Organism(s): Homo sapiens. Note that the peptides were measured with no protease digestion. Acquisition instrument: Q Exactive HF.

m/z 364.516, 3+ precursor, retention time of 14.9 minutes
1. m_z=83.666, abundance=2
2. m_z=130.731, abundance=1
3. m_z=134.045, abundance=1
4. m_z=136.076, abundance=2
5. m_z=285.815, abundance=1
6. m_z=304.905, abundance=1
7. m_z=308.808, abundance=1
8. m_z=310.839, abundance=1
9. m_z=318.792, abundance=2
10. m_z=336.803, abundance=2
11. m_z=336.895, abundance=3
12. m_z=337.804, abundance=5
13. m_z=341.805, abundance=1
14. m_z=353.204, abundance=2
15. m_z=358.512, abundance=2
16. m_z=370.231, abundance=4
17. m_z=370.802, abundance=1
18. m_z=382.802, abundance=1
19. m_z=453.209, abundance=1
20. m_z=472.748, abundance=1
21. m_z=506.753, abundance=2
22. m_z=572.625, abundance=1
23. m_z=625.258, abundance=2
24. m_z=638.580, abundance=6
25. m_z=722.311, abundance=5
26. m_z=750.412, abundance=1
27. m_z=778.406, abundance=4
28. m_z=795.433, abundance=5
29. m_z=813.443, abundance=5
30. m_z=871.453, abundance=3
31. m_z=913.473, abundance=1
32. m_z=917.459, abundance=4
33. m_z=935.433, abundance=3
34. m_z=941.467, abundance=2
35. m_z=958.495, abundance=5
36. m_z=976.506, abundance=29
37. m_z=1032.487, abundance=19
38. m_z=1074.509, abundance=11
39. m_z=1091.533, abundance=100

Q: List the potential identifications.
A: RGRPGDRYD
Confidence in the match: almost certain

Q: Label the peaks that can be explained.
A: 134.045 is y1 +D; 453.209 is y3 +RY; 625.258 is y5 +GD; 722.311 is y6 +P; 935.433 is y8 +GR; 370.231 is b3 +RGR; 795.433 is b7; 958.495 is b8 +Y; 353.204 is b3-NH3; 778.406 is b7-NH3; 941.467 is b8-NH3; 358.512 is precursor-H2O^3+; 1091.533 is precursor; 136.076 is Y immonium

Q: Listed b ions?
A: b3, b7 and b8.

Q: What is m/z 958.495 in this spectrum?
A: Ion b8 is the peak at m/z 958.495: the first 8 residues (RGRPGDRY), charge 1+.